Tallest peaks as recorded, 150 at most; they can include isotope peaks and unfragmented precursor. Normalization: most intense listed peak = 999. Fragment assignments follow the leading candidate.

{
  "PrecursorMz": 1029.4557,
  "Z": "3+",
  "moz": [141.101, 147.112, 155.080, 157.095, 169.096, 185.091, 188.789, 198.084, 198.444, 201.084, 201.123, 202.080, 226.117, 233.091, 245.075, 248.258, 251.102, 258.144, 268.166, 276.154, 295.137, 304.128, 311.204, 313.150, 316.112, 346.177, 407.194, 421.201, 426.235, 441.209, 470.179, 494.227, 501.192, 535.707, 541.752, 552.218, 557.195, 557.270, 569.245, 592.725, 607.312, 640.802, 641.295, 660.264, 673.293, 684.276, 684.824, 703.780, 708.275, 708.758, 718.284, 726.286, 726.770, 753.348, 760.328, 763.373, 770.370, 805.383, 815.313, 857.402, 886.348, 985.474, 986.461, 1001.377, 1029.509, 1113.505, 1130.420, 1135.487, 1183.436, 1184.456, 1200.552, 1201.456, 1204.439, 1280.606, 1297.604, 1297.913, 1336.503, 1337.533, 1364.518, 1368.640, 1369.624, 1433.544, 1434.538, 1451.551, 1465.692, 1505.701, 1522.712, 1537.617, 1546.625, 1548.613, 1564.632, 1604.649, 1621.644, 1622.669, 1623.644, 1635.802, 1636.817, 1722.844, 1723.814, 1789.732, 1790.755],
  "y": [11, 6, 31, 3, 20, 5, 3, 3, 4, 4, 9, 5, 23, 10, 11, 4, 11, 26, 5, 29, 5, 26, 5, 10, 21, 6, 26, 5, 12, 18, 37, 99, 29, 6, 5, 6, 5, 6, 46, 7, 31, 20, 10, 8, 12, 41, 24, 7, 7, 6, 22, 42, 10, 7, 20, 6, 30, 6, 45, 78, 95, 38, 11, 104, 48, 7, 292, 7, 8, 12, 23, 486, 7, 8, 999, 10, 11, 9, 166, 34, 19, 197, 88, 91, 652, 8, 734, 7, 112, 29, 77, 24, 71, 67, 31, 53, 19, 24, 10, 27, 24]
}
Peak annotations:
| m/z | ion |
|---|---|
| 141.101 | internal-PA-CO |
| 147.112 | y1 |
| 155.080 | internal-GP |
| 157.095 | internal-PS-CO |
| 169.096 | internal-PA |
| 185.091 | internal-PS |
| 201.084 | internal-EA |
| 201.123 | internal-SI |
| 202.080 | b2 |
| 226.117 | internal-GPA |
| 233.091 | internal-YS-H2O |
| 245.075 | internal-DE |
| 251.102 | internal-YS |
| 258.144 | y2-H2O |
| 268.166 | internal-IGP |
| 276.154 | y2 |
| 295.137 | internal-PSQ-H2O |
| 313.150 | internal-PSQ |
| 316.112 | internal-ADE |
| 407.194 | y3 |
| 441.209 | internal-PSQQ |
| 470.179 | b4 |
| 494.227 | y4 |
| 501.192 | b9(2+) |
| 552.218 | b5-NH3 |
| 557.195 | b10-NH3(2+) |
| 569.245 | b5 |
| 607.312 | y5 |
| 684.276 | b6 |
| 684.824 | y12(2+) |
| 726.286 | b13(2+) |
| 753.348 | y6-NH3 |
| 770.370 | y6 |
| 815.313 | b7 |
| 857.402 | y7 |
| 886.348 | b8 |
| 1001.377 | b9 |
| 1130.420 | b10 |
| 1183.436 | b11-H2O |
| 1200.552 | y10 |
| 1201.456 | b11 |
| 1297.604 | y11 |
| 1364.518 | b12 |
| 1368.640 | y12 |
| 1433.544 | b13-H2O |
| 1434.538 | b13-H2O iso1 |
| 1451.551 | b13 |
| 1465.692 | y13 |
| 1522.712 | y14 |
| 1546.625 | b14-H2O |
| 1564.632 | b14 |
| 1621.644 | b15 |
| 1635.802 | y15 |
| 1636.817 | y15 iso1 |
| 1722.844 | y16 |
| 1789.732 | b17 |
Candidate sequences:
1) NSMHVDMADEAYSIGPAPSQQSYLSMEK, 99%
Mods: none
Elemental formula: C130H200N34O47S3
Monoisotopic mass: 3085.3467 Da
Precursor mass error: -0.5 ppm
Intensity explained: 89%
Bond coverage: 23 of 27
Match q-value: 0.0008
Source protein: Methylcrotonoyl-CoA carboxylase subunit alpha, mitochondrial (MCCC1, Q96RQ3)
Organism: Homo sapiens
Measured neutral mass: 3085.345 Da

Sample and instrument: Biological source: Homo sapiens. Cleavage enzyme: trypsin. MS instrument: Q Exactive. Fragments with a clear isotope pattern were recalculated as singly charged ions.